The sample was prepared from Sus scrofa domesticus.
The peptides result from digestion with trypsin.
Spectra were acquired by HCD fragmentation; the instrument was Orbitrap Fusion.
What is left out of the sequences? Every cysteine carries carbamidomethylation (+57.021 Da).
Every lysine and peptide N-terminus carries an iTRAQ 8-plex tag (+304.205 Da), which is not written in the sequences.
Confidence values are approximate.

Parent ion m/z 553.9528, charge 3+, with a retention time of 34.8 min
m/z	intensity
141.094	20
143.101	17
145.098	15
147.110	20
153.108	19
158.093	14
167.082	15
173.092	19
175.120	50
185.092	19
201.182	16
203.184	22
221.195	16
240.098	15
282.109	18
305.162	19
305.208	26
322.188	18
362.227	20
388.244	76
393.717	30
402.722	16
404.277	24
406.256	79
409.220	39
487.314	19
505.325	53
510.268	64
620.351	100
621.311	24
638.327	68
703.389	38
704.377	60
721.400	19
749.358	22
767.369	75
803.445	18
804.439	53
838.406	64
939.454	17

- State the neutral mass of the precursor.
  Neutral mass: 1658.837 Da; formula: (m/z − 1.00728) × 3.

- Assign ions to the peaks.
  145.098 TA-CO internal | 158.093 y1-NH3 | 173.092 TA internal | 175.120 y1 | 305.162 y2-NH3 | 322.188 y2 | 409.220 y3 | 487.314 b2-H2O | 505.325 b2 | 510.268 y4 | 620.351 b3 | 638.327 y5 | 703.389 b4-H2O | 721.400 b4 | 749.358 y6-H2O | 767.369 y6 | 804.439 b5-H2O | 838.406 y7 | 939.454 y8

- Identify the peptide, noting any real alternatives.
  TVDTTAEQTSFR
Confidence: high

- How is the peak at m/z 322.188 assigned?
  Ion y2 is the peak at m/z 322.188: the last 2 residues (FR), charge 1+.

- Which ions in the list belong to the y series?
  y1, y2, y3, y4, y5, y6, y7 and y8.

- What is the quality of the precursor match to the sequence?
  From the calculated m/z, 553.9546, an error of -3.2 ppm follows.